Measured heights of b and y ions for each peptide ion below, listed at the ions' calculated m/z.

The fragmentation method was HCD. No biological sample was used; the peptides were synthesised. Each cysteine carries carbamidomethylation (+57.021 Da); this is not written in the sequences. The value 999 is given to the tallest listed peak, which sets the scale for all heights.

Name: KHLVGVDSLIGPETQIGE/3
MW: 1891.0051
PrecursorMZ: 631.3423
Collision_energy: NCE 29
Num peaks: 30
148.060 500 y1
205.082 999 y2
266.161 50 b2
318.166 210 y3
375.219 30 b7++
379.245 50 b3
418.735 70 b8++
446.225 30 y4
475.277 210 b9++
478.314 90 b4
531.819 120 b10++
535.335 20 b5
547.272 30 y5
560.330 130 b11++
608.856 20 b12++
634.404 90 b6
673.377 240 b13++
723.901 220 b14++
749.430 60 b7
773.368 90 y7
787.930 529 b15++
830.389 110 y8
836.462 130 b8
844.473 190 b16++
872.983 70 b17++
943.473 30 y9
949.547 320 b9
1062.631 360 b10
1119.652 130 b11
1345.747 20 b13

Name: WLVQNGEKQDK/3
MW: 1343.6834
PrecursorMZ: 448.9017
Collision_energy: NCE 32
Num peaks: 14
147.113 999 y1
262.140 185 y2
300.171 86 b2
390.198 200 y3
399.239 57 b3
409.704 71 y7++
473.733 471 y8++
518.293 314 y4
523.267 828 y9++
579.809 457 y10++
647.336 57 y5
704.357 400 y6
818.400 785 y7
946.459 328 y8

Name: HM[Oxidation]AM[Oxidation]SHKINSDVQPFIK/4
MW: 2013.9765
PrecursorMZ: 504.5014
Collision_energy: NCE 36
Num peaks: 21
147.113 280 y1
252.663 110 y4++
260.197 360 y2
285.102 140 b2
356.139 50 b3
364.136 10 b6++
407.265 210 y3
428.184 90 b7++
428.854 160 b11+++
461.876 30 b12+++
484.726 70 b8++
503.174 30 b4
504.318 999 y4
541.747 50 b9++
585.263 60 b10++
632.377 50 y5
642.777 340 b11++
692.311 50 b12++
727.265 40 b6
731.445 60 y6
756.340 10 b13++

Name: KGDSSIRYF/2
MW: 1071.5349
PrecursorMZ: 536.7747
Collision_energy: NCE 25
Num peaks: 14
166.086 40 y1
186.124 60 b2
301.151 150 b3
329.150 50 y2
372.704 70 b7++
388.183 20 b4
454.235 120 b8++
485.251 40 y3
588.299 20 b6
598.335 60 y4
685.367 90 y5
772.399 300 y6
887.426 180 y7
944.447 999 y8

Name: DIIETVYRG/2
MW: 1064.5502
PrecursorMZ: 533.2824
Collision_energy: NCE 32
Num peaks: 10
229.118 430 b2
232.140 40 y2
342.202 80 b3
395.204 130 y3
419.227 20 y7++
471.245 20 b4
494.272 160 y4
595.320 779 y5
724.362 999 y6
837.446 789 y7